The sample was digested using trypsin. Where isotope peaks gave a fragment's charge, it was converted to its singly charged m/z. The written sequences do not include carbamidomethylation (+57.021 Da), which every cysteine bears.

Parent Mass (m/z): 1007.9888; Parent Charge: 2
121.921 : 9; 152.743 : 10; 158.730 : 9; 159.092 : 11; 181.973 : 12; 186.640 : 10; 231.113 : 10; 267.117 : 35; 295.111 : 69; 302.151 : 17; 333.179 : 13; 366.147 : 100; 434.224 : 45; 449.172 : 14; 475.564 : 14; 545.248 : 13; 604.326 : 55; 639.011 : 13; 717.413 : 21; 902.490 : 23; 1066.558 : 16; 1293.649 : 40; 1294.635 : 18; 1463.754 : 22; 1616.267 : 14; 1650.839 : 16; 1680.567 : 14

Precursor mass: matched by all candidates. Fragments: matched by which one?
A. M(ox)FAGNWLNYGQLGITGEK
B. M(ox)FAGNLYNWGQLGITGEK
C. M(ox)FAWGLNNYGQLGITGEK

(C)
Series b and y, matched ions: 7 for A, 7 for B and 9 for C.

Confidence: 99%
Fragment assignments:
immonium W 159.092
b2-CH4SO 231.113
a2 267.117
b2 295.111
b3-CH4SO 302.151
y3 333.179
b3 366.147
y4 434.224
b5-CH4SO 545.248
y6 604.326
y7 717.413
y9 902.490
y12 1293.649
y14 1463.754